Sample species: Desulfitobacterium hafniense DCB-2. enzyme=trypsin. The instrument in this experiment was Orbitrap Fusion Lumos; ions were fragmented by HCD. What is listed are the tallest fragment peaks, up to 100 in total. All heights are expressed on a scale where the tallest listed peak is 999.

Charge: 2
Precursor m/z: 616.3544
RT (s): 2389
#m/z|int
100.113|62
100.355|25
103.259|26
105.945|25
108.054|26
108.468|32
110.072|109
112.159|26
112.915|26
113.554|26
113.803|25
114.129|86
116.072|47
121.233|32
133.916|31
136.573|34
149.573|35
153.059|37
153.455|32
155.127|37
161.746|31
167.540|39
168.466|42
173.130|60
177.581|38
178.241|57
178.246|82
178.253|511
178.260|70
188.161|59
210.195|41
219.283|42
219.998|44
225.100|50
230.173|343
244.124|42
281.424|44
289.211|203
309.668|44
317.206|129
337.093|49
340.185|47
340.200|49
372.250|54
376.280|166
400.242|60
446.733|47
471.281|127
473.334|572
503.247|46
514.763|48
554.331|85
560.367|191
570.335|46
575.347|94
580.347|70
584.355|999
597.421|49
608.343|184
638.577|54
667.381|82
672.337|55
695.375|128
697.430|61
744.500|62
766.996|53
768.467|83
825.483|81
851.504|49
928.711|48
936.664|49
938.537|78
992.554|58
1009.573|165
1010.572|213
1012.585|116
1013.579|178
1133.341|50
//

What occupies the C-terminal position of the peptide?
Lysine, symbol K.

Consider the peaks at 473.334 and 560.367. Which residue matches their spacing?
They sit 87.033 apart, and that matches serine (S) (residue mass 87.032).

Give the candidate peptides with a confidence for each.
(+229.16)-SM(+15.99)AHSPK(+229.16)
ID confidence: 99%

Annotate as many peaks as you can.
110.072	imm(H)
230.173	cleaved tag
289.211	a1
317.206	b1
376.280	y1
400.242	b2-CH4SO
471.281	b3-CH4SO
473.334	y2
560.367	y3
584.355	parent-CH4SO^2+
608.343	b4-CH4SO
672.337	b4
695.375	b5-CH4SO
697.430	y4
768.467	y5
851.504	y6-CH4SO

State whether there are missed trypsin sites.
No site was missed.

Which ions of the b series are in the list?
b1 and b4.

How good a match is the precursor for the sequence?
By calculation the m/z is 616.3471, which means an error of +11.9 ppm.

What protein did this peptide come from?
Phospho-2-dehydro-3-deoxyheptonate aldolase (Dhaf_1152, B8G0Z6), residues 268 to 274.